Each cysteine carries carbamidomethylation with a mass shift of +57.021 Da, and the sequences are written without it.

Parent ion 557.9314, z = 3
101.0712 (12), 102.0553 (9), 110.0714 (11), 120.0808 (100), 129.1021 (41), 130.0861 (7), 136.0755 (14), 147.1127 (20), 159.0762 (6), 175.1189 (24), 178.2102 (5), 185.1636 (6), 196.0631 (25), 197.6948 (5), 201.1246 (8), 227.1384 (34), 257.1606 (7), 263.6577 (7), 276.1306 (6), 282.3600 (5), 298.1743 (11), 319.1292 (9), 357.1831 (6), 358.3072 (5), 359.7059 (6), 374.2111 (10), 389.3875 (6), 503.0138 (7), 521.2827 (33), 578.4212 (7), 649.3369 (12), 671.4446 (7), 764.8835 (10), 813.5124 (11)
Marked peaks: 101.07 is imm Q | 102.06 is imm E | 120.08 is imm F | 175.12 is y(1)+ | 227.14 is b(2)+ | 276.13 is internal-FQ | 298.17 is b(3)+ | 357.18 is y(3)-NH3+ | 374.21 is y(3)+ | 521.28 is y(4)+ | 649.34 is y(5)+
Leading candidate: [+42.0106]-ALAM[+15.9949]QSSEFQFAQR
Estimated probability: 0.90
Theoretical neutral mass: 1670.7723 Da
Matched intensity: 52%
Backbone bonds with an ion: 6 of 13
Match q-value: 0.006
Source protein: Ribosomal RNA processing protein 1 homolog B (Rrp1b, Q91YK2)
Neutral mass: 1670.772 Da
Stretches of unproven order: A1-L2, M4-F9, A12-Q13

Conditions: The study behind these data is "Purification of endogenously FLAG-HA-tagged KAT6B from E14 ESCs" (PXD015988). Species: Mus musculus. Recorded for this sample: strain: E14 embryonic stem cells; material: nuclear extract; genotype: endogenous N-terminal FLAG-HA-tagged Kat6b; treatment: FLAG affinity purification, bait KAT6B; extract: anti-FLAG pull-down eluate, in-gel trypsin digest. The protease used was trypsin. Note that the data were acquired on Orbitrap Fusion Lumos with HCD fragmentation.